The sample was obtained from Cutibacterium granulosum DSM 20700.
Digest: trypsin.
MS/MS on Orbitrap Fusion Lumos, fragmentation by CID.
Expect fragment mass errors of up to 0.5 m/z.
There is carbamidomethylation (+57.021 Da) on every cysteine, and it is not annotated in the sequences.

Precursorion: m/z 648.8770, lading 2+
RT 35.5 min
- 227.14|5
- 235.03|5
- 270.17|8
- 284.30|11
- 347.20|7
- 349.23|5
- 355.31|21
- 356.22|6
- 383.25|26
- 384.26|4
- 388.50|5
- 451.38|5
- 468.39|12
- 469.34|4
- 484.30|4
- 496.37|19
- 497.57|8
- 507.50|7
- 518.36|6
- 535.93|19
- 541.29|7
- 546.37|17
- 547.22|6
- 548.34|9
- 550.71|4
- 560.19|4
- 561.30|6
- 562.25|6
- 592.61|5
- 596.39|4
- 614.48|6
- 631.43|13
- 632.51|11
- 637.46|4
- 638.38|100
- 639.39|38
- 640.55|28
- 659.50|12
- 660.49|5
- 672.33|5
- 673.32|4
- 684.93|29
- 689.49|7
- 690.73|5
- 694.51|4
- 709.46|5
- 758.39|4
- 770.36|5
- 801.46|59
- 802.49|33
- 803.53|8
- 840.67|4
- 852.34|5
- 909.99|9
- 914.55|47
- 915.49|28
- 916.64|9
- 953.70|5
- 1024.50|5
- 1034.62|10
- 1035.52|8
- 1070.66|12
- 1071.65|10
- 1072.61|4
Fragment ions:
y3 +TAR	347.20
y4 +H	484.30
y5 +G	541.29
y6 +P	638.38
y7 +Y	801.46
y8 +L	914.55
y9++ +V	507.50
y10 +G	1070.66
y10++	535.93
b2 +IL	227.14
b3 +G	284.30
b4 +V	383.25
b5 +L	496.37
b6 +Y	659.50
a4	355.31
a5	468.39
a6	631.43
b4 iso1	384.26
y6 iso1	639.39
b6 iso1	660.49
y7 iso1	802.49
y8 iso1	915.49
Best hit: ILGVLYPGHTAR
P(correct): 0.99
Monoisotopic mass: 1295.7350 Da
Mass error: +3.4 ppm
Observed mass: 1295.739 Da
Order taken from the database: T10-R12